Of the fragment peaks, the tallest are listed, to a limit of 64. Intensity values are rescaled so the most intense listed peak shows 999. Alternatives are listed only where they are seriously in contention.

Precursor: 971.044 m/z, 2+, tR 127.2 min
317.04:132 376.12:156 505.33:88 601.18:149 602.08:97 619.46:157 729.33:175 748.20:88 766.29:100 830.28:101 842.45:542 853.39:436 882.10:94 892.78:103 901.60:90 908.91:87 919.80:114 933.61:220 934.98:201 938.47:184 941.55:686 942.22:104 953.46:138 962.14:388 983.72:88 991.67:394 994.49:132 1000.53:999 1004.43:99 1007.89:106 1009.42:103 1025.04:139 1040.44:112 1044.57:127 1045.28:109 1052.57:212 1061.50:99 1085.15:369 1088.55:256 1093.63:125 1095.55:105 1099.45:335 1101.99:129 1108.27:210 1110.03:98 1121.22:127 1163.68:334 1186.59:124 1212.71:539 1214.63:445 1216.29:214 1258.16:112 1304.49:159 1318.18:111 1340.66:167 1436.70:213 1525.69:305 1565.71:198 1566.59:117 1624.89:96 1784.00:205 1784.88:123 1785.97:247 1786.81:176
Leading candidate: [TMT6plex]-SVGQQLVFSFNEK[TMT6plex]
Chance of being right: 99%
Runners-up: none
PTMs: a TMT 6/10/11-plex tag on the N-terminus and a TMT 6/10/11-plex tag on K13
Chemical formula: C83[13C]8H143N19[15N]2O25
Calculated monoisotopic mass: 1940.0773 Da
Share of listed intensity explained: 47%
Cleavages seen: 10 of 12
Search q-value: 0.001
Species: Homo sapiens
Cleavage: one end was not made by the enzyme
Order not fixed by the main ion series: G3-Q4, F10-N11
Explained peaks:
- y6, 1000.53
- b7, 941.55
- b6, 842.45
- y8, 1212.71
- y5, 853.39
- p-H2O 2+, 962.14
- y7, 1099.45
- y11, 1525.69
- b8, 1088.55
- b11, 1436.70
- b12, 1565.71
- b5, 729.33
- y9, 1340.66
- y1, 376.12
- b4, 601.18
- b1, 317.04
- b12 13C, 1566.59
- y4, 766.29
- y12, 1624.89
- y2, 505.33

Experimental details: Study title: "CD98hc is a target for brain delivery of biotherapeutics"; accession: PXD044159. Species: Homo sapiens. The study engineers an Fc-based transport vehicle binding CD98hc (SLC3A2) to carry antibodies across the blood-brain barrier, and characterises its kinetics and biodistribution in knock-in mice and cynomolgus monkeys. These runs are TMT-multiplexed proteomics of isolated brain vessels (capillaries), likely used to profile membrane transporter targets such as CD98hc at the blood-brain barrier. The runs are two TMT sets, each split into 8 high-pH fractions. The digest was prepared with trypsin. Acquired on Orbitrap Fusion with CID. Fragment masses are of low resolution, good to about 0.5 m/z.